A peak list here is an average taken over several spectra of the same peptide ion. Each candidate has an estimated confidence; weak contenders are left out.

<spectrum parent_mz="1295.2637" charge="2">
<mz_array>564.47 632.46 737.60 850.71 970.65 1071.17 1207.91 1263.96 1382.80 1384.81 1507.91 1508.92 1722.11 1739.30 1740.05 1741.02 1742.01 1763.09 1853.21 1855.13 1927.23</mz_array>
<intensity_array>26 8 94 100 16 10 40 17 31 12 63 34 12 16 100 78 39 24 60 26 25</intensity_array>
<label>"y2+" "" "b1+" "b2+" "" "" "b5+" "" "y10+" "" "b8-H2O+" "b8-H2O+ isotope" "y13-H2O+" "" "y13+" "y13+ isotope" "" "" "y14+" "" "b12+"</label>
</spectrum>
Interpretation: (+304.21)-K(+304.21)LPLFGC(+57.02)TDSAQVLK(+304.21)
Assignment confidence: fairly confident
PTMs: an iTRAQ 8-plex tag on the N-terminus, an iTRAQ 8-plex tag on K1, carbamidomethylation on C7 and an iTRAQ 8-plex tag on K15; Chemical formula: C96[13C]21H197N28[15N]3O31S; Calculated monoisotopic mass: 2588.5128 Da; Share of listed intensity explained: 80%; Bond coverage: 5 of 14

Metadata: Biological source: Arabidopsis thaliana. The fragmentation method was CID. The fragment scans are low resolution (about ±0.5 m/z).